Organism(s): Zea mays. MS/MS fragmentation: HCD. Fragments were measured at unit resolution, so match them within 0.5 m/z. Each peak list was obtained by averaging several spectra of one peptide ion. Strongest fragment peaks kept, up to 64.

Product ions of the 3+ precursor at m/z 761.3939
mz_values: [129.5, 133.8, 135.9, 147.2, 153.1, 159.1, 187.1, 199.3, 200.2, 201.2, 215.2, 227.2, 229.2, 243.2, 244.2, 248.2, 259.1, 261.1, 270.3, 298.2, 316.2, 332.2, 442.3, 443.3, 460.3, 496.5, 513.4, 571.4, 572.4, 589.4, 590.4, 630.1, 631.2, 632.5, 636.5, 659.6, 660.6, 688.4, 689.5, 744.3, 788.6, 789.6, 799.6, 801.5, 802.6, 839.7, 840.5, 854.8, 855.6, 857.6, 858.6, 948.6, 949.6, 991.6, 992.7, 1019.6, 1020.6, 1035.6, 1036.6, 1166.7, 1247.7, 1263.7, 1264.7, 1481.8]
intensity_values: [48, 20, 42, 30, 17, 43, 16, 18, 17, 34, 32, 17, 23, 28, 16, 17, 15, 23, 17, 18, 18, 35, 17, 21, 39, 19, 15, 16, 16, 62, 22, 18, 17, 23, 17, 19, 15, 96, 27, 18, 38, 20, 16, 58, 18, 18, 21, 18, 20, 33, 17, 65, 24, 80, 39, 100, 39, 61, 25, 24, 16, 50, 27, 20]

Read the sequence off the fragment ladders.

Precursor record: m/z 761.3939 | charge 3+ | neutral mass 2281.160 Da.

Series: y; read from: C-terminus; start: water plus a proton (19.018):
y1 147.2: +128.2 = K/Q
y? 261.1: +113.9 = maybe N, or G + G
y? 332.2: +71.1 = A
y? 460.3: +128.1 = K/Q
y? 589.4: +129.1 = E
y? 688.4: +99.0 = V
y? 801.5: +113.1 = L/I
y? 1035.6: +234.1 = an unresolved gap
y? 1166.7: +131.1 = M
y? 1263.7: +97.0 = P
Last y ion to MH+: 1018.5 = an unresolved gap

Here is the b series, read from the N-terminus and starting from a proton (1.007):
b2 270.3: +269.3 = tentatively L/I + R, order unknown
b4 496.5: +226.2 = tentatively E + P, or L/I + L/I, order unknown
b6 788.6: +292.1 = tentatively E + Y, order unknown
b8 1019.6: +231.0 = tentatively C + K/Q, order unknown
b10 1247.7: +228.1 = tentatively D + L/I, or E + V, or M + P, or N + N, order unknown
b? 1481.8: +234.1 = an unresolved gap

Putting the steps together: <269.3><226.2><292.1><231.0>PM<234.1>LVE(K/Q)A<113.9>(K/Q). This is not a full sequence. L = Leu or Ile.

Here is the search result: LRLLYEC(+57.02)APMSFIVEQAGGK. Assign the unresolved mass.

269.3 = LR (calculated 269.185)
226.2 = LL (calculated 226.168)
292.1 = YE (calculated 292.106)
231.0 = C(+57.02)A (calculated 231.068)
234.1 = SF (calculated 234.100)
113.9 = GG (calculated 114.043)
Calculated mass 2281.160 Da; observed 2281.160 Da.

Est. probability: 0.99
Explained peaks: 1019.6 = b8 | 688.4 = y7 | 991.6 = a8 | 948.6 = y9 or b7 | 589.4 = y6 | 1035.6 = y10 | 801.5 = y8 | 1263.7 = y12 | 135.9 = b2^2+ | 1020.6 = b8 isotope | 460.3 = y5 | 788.6 = b6 | 332.2 = y4 | 147.2 = y1 | 243.2 = y3-H2O | 1264.7 = y12 isotope | 689.5 = y7 isotope | 1036.6 = y10 isotope | 1166.7 = y11 | 632.5 = y12^2+ | 261.1 = y3 | 590.4 = y6 isotope | 443.3 = y5-NH3 | 1481.8 = b12 | 789.6 = b6 isotope | 496.5 = b4 | 802.6 = y8 isotope | 442.3 = y5-H2O | 270.3 = b2 | 571.4 = y6-H2O | 1247.7 = b10 | 187.1 = y2-NH3